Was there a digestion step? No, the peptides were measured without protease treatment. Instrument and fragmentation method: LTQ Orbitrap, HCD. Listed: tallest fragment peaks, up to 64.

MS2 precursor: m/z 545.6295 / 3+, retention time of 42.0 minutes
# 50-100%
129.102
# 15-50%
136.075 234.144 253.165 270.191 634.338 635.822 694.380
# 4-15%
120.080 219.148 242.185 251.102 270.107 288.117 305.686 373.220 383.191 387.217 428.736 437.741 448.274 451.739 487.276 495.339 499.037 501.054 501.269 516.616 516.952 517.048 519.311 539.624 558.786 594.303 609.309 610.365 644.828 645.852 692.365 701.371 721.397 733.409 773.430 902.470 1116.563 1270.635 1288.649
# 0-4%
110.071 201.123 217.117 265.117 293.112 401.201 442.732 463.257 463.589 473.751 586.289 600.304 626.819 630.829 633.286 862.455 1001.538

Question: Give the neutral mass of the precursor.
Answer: In daltons, 1633.867, from (m/z − 1.00728) × 3.

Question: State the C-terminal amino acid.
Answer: Residue: serine (S).

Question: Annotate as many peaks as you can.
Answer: 234.144: y2 | 448.274: y4 | 519.311: y5 | 634.338: y6 | 733.409: y7 | 862.455: y8 | 270.191: b2 | 495.339: b4 | 610.365: b5 | 305.686: b5(2+) | 773.430: b6 | 387.217: b6(2+) | 902.470: b7 | 451.739: b7(2+) | 1001.538: b8 | 501.269: b8(2+) | 1116.563: b9 | 558.786: b9(2+) | 594.303: b10(2+) | 1288.649: b11 | 644.828: b11(2+) | 701.371: b12(2+) | 217.117: y2-NH3 | 253.165: b2-NH3 | 442.732: b7-H2O(2+) | 1270.635: b11-H2O | 635.822: b11-H2O(2+) | 692.365: b12-H2O(2+) | 539.624: precursor-H2O(3+) | 242.185: int(LK) | 265.117: int(YE-CO) | 270.107: int(DAT-H2O) | 288.117: int(DAT) | 293.112: int(YE) | 401.201: int(DATL) | 633.286: int(PKDYE) | 136.075: imm. Y

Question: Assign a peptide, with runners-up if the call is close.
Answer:
#1 LRPKDYEVDATLKS (99%)

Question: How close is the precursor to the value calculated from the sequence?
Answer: Calculated m/z 545.6298 implies an error of -0.5 ppm.

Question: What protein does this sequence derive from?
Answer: Collagen alpha-2(I) chain (COL1A2, P08123), residues 1128 to 1141.

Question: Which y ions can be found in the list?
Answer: y2, y4, y5, y6, y7 and y8.